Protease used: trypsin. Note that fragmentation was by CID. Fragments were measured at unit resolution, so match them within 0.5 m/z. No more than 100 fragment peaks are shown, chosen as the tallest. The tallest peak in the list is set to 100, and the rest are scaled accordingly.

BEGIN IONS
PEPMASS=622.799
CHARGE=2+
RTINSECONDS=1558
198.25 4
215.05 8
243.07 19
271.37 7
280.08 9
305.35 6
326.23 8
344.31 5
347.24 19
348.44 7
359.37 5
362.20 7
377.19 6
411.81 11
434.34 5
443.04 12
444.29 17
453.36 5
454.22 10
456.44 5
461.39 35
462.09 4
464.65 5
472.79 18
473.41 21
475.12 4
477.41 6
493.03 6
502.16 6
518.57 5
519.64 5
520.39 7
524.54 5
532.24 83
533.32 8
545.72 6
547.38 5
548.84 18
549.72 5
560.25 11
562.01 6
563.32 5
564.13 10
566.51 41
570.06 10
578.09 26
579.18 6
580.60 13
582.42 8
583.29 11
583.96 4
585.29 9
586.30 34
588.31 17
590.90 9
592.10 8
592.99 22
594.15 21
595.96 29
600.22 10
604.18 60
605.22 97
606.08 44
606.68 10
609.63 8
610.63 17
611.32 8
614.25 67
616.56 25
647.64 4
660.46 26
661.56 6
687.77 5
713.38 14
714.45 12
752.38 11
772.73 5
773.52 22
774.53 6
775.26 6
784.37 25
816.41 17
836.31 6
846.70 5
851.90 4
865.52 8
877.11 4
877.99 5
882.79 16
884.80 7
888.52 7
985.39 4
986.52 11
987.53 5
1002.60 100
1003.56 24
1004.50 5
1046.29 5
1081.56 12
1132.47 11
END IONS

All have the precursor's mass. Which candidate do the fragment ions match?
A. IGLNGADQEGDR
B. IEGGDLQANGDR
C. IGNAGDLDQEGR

The answer is B, IEGGDLQANGDR.

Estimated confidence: 0.99
Fragment annotation: 347.24 (y3), 461.39 (y4), 532.24 (y5), 660.46 (y6), 773.52 (y7), 888.52 (y8), 473.41 (y9²⁺), 1002.60 (y10), 566.51 (y11²⁺), 243.07 (b2), 585.29 (b6), 713.38 (b7), 784.37 (b8), 454.22 (b5-H2O), 215.05 (a2), 444.29 (a5 or y4-NH3), 614.25 (prec-H2O²⁺), 533.32 (y5 13C), 661.56 (y6 13C), 774.53 (y7 13C), 1003.56 (y10 13C)